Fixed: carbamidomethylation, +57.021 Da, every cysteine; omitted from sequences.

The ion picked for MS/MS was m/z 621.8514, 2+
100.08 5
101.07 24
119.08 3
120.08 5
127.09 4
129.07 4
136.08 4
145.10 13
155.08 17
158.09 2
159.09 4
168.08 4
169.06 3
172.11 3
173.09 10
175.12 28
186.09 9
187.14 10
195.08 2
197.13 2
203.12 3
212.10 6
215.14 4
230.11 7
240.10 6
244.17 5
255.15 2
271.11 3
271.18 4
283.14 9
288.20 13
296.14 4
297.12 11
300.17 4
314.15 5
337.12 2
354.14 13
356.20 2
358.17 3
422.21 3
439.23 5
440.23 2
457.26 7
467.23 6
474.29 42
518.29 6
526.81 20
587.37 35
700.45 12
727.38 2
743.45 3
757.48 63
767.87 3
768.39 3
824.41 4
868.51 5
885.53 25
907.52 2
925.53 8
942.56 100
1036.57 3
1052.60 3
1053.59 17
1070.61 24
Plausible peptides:
  ATQGQGLIWLR (prob. 0.99)
Modified residues: none | Formula: C56H91N17O15 | Error: +0.2 ppm | Matched intensity: 75% | Taxon: Zalophus californianus | Neutral mass: 1241.688 Da
Identified fragments: 101.07 imm(Q), 145.10 a2, 155.08 b2-18, 158.09 y1-17, 159.09 imm(W), 173.09 b2, 175.12 y1, 186.09 int QG, 212.10 int TQ-18, 230.11 int TQ, 271.18 y2-17, 283.14 b3-18, 288.20 y2, 300.17 int IW, 314.15 int QGQ, 356.20 int GQGL, 358.17 b4, 457.26 y3-17, 474.29 y3, 587.37 y4, 700.45 y5, 757.48 y6, 868.51 y7-17, 885.53 y7, 925.53 y8-17, 942.56 y8, 1053.59 y9-17, 1070.61 y9

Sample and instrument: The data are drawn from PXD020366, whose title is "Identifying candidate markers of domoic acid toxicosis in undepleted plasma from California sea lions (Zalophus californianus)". The sample derives from Zalophus californianus. Re-analysis of undepleted plasma from California sea lions with or without chronic domoic acid toxicosis, to find candidate protein markers of the disease. 31 plasma samples (14 with toxicosis, 17 without) were analysed in randomized order by label-free shotgun proteomics, with a pooled sample as technical replicate. The sample: material: plasma, undepleted. Digest: trypsin. Acquisition was done on Orbitrap Fusion Lumos.